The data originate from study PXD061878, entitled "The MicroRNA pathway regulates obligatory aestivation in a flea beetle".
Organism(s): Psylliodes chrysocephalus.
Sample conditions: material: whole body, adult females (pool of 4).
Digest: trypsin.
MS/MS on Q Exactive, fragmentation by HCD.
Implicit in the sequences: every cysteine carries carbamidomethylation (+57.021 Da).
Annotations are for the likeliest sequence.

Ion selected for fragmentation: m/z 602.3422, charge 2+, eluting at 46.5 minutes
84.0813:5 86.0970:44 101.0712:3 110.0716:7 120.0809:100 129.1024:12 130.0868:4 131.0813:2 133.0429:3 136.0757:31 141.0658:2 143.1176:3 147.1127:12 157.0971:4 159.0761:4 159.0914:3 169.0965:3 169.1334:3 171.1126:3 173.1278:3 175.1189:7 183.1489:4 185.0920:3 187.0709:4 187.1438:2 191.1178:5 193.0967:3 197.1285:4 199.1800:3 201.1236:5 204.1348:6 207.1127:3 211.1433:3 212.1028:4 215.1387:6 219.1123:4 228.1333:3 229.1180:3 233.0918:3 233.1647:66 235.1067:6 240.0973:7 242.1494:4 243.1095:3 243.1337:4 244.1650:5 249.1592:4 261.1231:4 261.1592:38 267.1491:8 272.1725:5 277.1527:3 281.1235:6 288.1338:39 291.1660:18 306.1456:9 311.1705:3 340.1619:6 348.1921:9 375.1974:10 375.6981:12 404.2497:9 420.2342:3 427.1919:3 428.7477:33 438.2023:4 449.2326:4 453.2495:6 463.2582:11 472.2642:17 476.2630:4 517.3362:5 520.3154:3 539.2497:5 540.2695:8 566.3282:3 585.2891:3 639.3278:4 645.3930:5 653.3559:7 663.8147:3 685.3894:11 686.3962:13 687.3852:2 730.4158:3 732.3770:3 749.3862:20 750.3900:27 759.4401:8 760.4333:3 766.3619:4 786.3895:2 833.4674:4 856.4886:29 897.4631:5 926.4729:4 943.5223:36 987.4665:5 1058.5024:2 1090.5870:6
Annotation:
y1 147.1127
y2 204.1348
y3 291.1660
y4 404.2497
y5 517.3362
y6 645.3930
y7 759.4401
y8 856.4886
y8++ 428.7477
y9 943.5223
y9++ 472.2642
y10 1090.5870
b2 261.1592
b3 348.1921
y1-H2O 129.1024
y1-NH3 130.0868
y8-NH3++ 420.2342
y9-H2O++ 463.2582
a2 233.1647
internal-SP-CO 157.0971
internal-IS-CO 173.1278
internal-SP 185.0920
internal-IS 201.1236
internal-FS-CO 207.1127
internal-PN 212.1028
internal-FS 235.1067
internal-QL 242.1494
internal-NQ 243.1095
internal-PNQ 340.1619
internal-SPNQ 427.1919
internal-PNQLI 566.3282
Imm-K-NH3 84.0813
Imm-L/I 86.0970
Imm-Q 101.0712
Imm-F 120.0809
Best hit: LFSPNQLISGK, 99%
PTMs: none
Chemical formula: C55H90N14O16
Calculated monoisotopic mass: 1202.6659 Da
Error: +3.3 ppm
Explained intensity: 57%
Bonds covered: 10 of 10
Source protein: Tubulin alpha chain (PSYICH_LOCUS1692, A0A9P0G739)
Position in protein: 82-92
Species: Psylliodes chrysocephalus
Measured neutral mass: 1202.670 Da
Order not fixed by the main ion series: none
Probable co-eluting peptide: GTFFPLTGM(+15.99)SK [z=2] - b2 159.0761, b3 306.1456, y4 438.2023, y5 539.2497, y7 749.3862